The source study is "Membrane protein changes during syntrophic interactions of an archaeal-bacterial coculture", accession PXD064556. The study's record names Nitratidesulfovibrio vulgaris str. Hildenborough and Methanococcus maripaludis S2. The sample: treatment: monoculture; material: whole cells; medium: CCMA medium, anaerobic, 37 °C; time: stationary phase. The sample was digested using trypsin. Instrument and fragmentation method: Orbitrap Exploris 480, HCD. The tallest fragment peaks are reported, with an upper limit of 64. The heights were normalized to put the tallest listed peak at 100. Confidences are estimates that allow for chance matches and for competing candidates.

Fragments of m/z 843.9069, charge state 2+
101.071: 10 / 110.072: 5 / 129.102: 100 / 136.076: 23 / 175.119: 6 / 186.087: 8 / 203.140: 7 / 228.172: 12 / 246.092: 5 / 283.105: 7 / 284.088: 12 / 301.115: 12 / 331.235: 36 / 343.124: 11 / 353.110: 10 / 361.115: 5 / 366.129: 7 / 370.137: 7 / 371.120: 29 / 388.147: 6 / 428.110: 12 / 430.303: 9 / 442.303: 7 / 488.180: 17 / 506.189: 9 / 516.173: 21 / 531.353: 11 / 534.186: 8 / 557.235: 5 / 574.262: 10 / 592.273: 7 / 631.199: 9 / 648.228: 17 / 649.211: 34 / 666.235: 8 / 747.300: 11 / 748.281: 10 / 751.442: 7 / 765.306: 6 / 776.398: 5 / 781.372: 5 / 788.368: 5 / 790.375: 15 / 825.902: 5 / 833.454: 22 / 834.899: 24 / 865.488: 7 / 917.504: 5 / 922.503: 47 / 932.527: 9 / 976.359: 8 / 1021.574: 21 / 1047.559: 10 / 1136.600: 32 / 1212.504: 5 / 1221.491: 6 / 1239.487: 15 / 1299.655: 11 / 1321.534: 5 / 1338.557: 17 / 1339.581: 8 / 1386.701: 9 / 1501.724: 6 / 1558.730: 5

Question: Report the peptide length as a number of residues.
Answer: Residue count: 16.

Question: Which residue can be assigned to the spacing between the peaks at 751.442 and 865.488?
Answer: Difference 114.046, in line with asparagine (N) (residue mass 114.043).

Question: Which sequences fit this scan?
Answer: QGDSYDVGNGYTVKIA
Assignment confidence: 99%
Next best: none

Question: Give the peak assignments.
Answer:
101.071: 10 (a1+) / 110.072: 5 (none) / 129.102: 100 (none) / 136.076: 23 (Imm-Y) / 175.119: 6 (none) / 186.087: 8 (b2+) / 203.140: 7 (y2+) / 228.172: 12 (internal VK) / 246.092: 5 (none) / 283.105: 7 (b3-H2O+) / 284.088: 12 (b3-NH3+) / 301.115: 12 (b3+) / 331.235: 36 (y3+) / 343.124: 11 (none) / 353.110: 10 (none) / 361.115: 5 (none) / 366.129: 7 (internal DSY) / 370.137: 7 (b4-H2O+) / 371.120: 29 (b4-NH3+) / 388.147: 6 (b4+) / 428.110: 12 (none) / 430.303: 9 (y4+) / 442.303: 7 (internal TVKI) / 488.180: 17 (none) / 506.189: 9 (none) / 516.173: 21 (none) / 531.353: 11 (y5+) / 534.186: 8 (b5-NH3+) / 557.235: 5 (none) / 574.262: 10 (none) / 592.273: 7 (none) / 631.199: 9 (none) / 648.228: 17 (b6-H2O+) / 649.211: 34 (b6-NH3+) / 666.235: 8 (b6+) / 747.300: 11 (b7-H2O+) / 748.281: 10 (b7-NH3+) / 751.442: 7 (y7+) / 765.306: 6 (b7+) / 776.398: 5 (none) / 781.372: 5 (none) / 788.368: 5 (none) / 790.375: 15 (b15-H2O++) / 825.902: 5 (none) / 833.454: 22 (none) / 834.899: 24 (p-H2O++) / 865.488: 7 (y8+) / 917.504: 5 (none) / 922.503: 47 (y9+) / 932.527: 9 (none) / 976.359: 8 (b10-NH3+) / 1021.574: 21 (y10+) / 1047.559: 10 (none) / 1136.600: 32 (y11+) / 1212.504: 5 (none) / 1221.491: 6 (none) / 1239.487: 15 (b12-H2O+) / 1299.655: 11 (y12+) / 1321.534: 5 (none) / 1338.557: 17 (b13-H2O+) / 1339.581: 8 (none) / 1386.701: 9 (y13+) / 1501.724: 6 (y14+) / 1558.730: 5 (y15+)

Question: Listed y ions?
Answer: y2, y3, y4, y5, y7, y8, y9, y10, y11, y12, y13, y14 and y15.

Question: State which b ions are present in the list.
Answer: b2, b3, b4, b6 and b7.

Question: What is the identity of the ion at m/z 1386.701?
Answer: m/z 1386.701, ion y13+, the last 13 residues (SYDVGNGYTVKIA), charge 1+.

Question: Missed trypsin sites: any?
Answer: It contains 1, located after K14.